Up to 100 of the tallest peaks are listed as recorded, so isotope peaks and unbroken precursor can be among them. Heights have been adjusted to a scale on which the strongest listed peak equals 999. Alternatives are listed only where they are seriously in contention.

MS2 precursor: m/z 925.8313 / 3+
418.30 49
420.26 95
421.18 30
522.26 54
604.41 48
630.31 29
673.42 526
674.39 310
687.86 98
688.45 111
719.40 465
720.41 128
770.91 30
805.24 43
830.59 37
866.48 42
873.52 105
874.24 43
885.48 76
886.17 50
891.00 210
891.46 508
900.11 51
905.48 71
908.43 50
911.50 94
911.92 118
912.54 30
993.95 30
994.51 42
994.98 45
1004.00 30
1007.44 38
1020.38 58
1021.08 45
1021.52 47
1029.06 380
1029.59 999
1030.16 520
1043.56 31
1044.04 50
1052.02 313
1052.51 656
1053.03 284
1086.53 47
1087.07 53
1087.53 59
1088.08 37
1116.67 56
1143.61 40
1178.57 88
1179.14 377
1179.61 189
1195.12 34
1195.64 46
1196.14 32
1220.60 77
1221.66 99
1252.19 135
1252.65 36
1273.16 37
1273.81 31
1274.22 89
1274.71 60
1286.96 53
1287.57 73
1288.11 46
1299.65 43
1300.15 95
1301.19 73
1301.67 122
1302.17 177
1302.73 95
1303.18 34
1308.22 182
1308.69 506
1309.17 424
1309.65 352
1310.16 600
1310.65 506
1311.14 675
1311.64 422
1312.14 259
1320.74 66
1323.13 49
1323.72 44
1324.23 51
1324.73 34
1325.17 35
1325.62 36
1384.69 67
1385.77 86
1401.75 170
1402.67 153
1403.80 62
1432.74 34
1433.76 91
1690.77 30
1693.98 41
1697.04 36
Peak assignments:
673.42	y7
1116.67	y11
1401.75	y14
1029.06	y19^2
1086.53	y20^2
1178.57	y22^2
420.26	b1
604.41	b3
719.40	b4
905.48	b5
687.86	b9^2
830.59	b12^2
994.51	b15^2
1052.51	b16^2
1195.12	b20^2
1301.67	b22^2
421.18	b1 M+1
720.41	b4 M+1
1402.67	y14 M+1
First choice: (+304.21)-DALDWTVLRPGMLTNDAGTGLVR
Certainty: almost certain
Mods: a TMTpro tag on the N-terminus; Molecular formula: C115[13C]7H200N32[15N]2O37S; Theoretical neutral mass: 2774.4710 Da; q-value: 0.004; Source protein: Cytosine deaminase (KY5_4766c, A0A291QE80); Location: 144-166

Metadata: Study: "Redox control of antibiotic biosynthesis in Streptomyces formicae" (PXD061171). Species sampled: Streptomyces formicae. Experimental condition: material: whole-cell biomass; medium: SFM agar; time: 5 days growth. Protease: trypsin. How were the spectra acquired? On Orbitrap Eclipse, using CID. Fragment masses are of low resolution, good to about 0.5 m/z.